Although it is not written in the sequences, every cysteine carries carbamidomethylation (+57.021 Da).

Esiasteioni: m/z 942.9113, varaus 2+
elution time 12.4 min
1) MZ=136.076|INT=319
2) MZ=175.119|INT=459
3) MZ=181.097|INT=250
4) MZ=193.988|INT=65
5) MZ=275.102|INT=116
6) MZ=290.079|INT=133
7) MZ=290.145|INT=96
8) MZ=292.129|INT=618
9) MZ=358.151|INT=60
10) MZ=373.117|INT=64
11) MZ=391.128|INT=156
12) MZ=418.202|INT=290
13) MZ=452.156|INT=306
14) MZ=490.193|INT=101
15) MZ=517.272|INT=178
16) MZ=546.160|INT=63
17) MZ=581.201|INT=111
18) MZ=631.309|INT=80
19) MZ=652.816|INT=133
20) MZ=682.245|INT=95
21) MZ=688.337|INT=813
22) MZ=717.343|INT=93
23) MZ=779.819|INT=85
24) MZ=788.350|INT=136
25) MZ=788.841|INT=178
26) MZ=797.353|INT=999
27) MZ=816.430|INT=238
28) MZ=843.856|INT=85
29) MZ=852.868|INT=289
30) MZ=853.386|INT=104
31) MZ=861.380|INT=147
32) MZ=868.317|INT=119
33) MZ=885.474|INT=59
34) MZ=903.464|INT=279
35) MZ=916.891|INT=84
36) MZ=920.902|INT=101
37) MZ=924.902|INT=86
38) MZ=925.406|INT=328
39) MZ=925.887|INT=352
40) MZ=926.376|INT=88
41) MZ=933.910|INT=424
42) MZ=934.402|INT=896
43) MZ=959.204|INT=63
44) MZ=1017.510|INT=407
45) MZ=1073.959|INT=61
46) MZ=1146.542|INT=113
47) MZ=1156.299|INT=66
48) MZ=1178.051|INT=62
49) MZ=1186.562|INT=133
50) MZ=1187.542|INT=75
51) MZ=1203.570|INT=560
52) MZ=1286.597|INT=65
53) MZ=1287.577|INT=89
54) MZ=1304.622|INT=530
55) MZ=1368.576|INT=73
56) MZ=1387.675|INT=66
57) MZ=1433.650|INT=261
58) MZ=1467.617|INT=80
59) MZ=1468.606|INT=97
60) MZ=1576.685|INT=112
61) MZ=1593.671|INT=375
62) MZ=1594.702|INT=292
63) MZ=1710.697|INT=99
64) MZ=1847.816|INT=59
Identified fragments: 175.119 (y1 +R); 290.145 (y2 +D); 418.202 (y3 +Q); 517.272 (y4 +V); 631.309 (y5 +N); 688.337 (y6 +G); 816.430 (y7 +K); 903.464 (y8 +S); 1017.510 (y9 +N); 1146.542 (y10 +E); 1203.570 (y11 +G); 1304.622 (y12 +T); 652.816 (y12++); 1433.650 (y13 +E); 717.343 (y13++); 1593.671 (y14 +C); 797.353 (y14++); 861.380 (y15++ +Q); 292.129 (b2 +YQ); 452.156 (b3 +C); 581.201 (b4 +E); 682.245 (b5 +T); 868.317 (b7 +GE); 1467.617 (b13); 1710.697 (b15 +QD); 1186.562 (y11-NH3); 1286.597 (y12-H2O); 1287.577 (y12-NH3); 1576.685 (y14-NH3); 788.350 (y14-H2O++); 788.841 (y14-NH3++); 852.868 (y15-NH3++); 275.102 (b2-NH3); 933.910 (prec-H2O++); 934.402 (prec-NH3++); 290.079 (internal CE); 373.117 (internal CET-H2O); 391.128 (internal CET); 136.076 (Imm-Y)
Possible identities: {"YQCETGENSKGNVQDR": "99%"}
Mods: only the fixed ones | Formula: C74H117N25O31S | Mass error: +0.7 ppm | Bond coverage: 15 of 15 | Residues whose order the peaks leave open: none

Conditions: Sample conditions: run type: standard. Fragmented by HCD. The sample consists of synthetic peptides.